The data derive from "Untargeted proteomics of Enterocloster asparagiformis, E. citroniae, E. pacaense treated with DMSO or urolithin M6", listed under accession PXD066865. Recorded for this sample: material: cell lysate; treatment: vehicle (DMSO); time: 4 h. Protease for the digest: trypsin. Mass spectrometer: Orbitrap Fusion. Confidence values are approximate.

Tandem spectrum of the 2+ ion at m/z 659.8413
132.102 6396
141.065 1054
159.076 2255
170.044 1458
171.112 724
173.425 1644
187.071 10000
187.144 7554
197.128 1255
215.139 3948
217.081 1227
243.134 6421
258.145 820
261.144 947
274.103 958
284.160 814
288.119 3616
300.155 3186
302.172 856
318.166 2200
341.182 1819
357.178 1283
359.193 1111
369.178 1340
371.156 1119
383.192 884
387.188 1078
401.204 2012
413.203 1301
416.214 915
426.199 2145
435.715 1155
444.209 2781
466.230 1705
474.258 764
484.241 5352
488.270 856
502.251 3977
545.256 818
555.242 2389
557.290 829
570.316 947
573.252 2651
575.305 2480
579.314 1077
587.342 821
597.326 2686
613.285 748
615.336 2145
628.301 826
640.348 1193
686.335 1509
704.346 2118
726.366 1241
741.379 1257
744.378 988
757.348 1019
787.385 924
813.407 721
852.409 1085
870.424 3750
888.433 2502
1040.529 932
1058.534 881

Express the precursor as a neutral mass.
1317.668 Da, i.e. (m/z − 1.00728) × 2.

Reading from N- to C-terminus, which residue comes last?
L/I (leucine or isoleucine).

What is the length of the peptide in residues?
13 amino acid residues.

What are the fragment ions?
y(1) at 132.102, y(2) at 261.144, y(3) at 318.166, y(5) at 488.270, y(6) at 575.305, y(7) at 704.346, b(2) at 215.139, b(3) at 302.172, b(5) at 502.251, b(6) at 615.336, b(7) at 744.378, b(9) at 888.433, b(11) at 1058.534, y(2)-H2O at 243.134, y(3)-H2O at 300.155, y(6)-H2O at 557.290, y(7)-H2O at 686.335, b(2)-H2O at 197.128, b(3)-H2O at 284.160, b(4)-H2O at 413.203, b(5)-H2O at 484.241, b(6)-H2O at 597.326, b(7)-H2O at 726.366, b(8)-H2O at 813.407, b(9)-H2O at 870.424, b(11)-H2O at 1040.529, a(2) at 187.144, a(5) at 474.258, a(6) at 587.342, int GE-CO at 159.076, int GL at 171.112, int GE at 187.071, int SE at 217.081, int SGL at 258.145, int ESG at 274.103, int SEA at 288.119, int GLGE at 357.178, int IESG at 387.188, int LSEA at 401.204

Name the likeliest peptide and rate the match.
TLSEAIESGLGEL (very high, 99%)